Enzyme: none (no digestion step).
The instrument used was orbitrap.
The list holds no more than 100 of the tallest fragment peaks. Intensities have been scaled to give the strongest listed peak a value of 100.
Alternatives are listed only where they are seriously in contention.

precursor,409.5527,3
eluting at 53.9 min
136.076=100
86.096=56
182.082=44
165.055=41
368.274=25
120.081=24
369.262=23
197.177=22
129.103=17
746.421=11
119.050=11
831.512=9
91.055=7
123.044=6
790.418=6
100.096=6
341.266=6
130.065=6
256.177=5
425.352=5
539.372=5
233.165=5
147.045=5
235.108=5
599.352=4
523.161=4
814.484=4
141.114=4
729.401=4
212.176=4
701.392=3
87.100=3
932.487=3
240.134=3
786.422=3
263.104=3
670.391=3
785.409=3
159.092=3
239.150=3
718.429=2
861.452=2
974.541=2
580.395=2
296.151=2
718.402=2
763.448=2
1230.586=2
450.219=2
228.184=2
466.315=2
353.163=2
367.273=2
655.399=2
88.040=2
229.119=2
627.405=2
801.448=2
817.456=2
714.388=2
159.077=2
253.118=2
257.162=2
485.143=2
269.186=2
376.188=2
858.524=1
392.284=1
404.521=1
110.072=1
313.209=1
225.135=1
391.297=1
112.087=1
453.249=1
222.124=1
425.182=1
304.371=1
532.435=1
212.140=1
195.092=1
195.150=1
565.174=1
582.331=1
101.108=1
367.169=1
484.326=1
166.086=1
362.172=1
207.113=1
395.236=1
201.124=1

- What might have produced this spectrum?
  1. KQKVDFIDAY (secure)

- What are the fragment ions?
  182.082 [y1] | 253.118 [y2] | 257.162 [b2] | 484.326 [b4] | 599.352 [b5] | 746.421 [b6] | 974.541 [b8] | 235.108 [y2-H2O] | 239.150 [b2-H2O] | 240.134 [b2-NH3] | 466.315 [b4-H2O] | 582.331 [b5-NH3] | 729.401 [b6-NH3] | 101.108 [a1] | 718.429 [a6] | 201.124 [internal-ID-CO] | 229.119 [internal-ID] | 263.104 [internal-DF] | 362.172 [internal-VDF] | 376.188 [internal-DFI] | 86.096 [L/I immonium] | 88.040 [D immonium] | 120.081 [F immonium] | 136.076 [Y immonium] | 87.100 [L/I immonium iso1]

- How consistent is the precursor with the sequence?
  The calculated value is m/z 409.5520, and the resulting error is +1.6 ppm.

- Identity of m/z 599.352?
  Peak m/z 599.352 -> b5: the first 5 residues (KQKVD), charge 1+.

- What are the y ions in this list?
  y1 and y2.

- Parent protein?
  Tetratricopeptide repeat protein 13 (TTC13, Q8NBP0), residues 311 to 320.